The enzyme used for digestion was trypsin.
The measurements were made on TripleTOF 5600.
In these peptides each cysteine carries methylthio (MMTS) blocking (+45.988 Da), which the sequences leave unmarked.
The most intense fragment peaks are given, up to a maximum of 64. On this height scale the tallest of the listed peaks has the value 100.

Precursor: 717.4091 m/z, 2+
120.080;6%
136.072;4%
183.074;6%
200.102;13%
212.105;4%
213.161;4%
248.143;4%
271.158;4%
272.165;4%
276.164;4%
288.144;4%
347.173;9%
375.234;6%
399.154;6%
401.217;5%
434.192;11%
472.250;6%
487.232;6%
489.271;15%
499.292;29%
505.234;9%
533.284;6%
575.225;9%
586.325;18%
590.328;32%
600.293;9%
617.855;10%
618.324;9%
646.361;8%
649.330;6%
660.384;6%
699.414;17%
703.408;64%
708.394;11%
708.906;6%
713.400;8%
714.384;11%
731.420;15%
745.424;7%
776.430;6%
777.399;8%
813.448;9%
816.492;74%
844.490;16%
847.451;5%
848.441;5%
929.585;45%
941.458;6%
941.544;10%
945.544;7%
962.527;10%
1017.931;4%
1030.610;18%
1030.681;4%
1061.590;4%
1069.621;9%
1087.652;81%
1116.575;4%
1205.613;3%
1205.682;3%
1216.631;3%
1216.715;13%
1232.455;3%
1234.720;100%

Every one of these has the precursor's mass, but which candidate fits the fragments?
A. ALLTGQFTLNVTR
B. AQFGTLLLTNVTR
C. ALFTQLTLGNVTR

Option: B; peptide: AQFGTLLLTNVTR. Matched b and y ion counts: 6 for A, 18 for B and 4 for C.

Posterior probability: 99%
Assignments: {"276.164": "y(2)", "375.234": "y(3)", "489.271": "y(4)", "590.328": "y(5)", "703.408": "y(6)", "816.492": "y(7)", "929.585": "y(8)", "1030.610": "y(9)", "1087.652": "y(10)", "1234.720": "y(11)", "617.855": "y(11)++", "200.102": "b(2)", "347.173": "b(3)", "505.234": "b(5)", "618.324": "b(6)", "731.420": "b(7)", "844.490": "b(8)", "945.544": "b(9)", "472.250": "y(4)-NH3", "1069.621": "y(10)-H2O", "1216.715": "y(11)-H2O", "183.074": "b(2)-NH3", "487.232": "b(5)-H2O", "600.293": "b(6)-H2O", "713.400": "b(7)-H2O", "714.384": "b(7)-NH3", "708.394": "p-H2O++", "708.906": "p-NH3++", "120.080": "imm(F)"}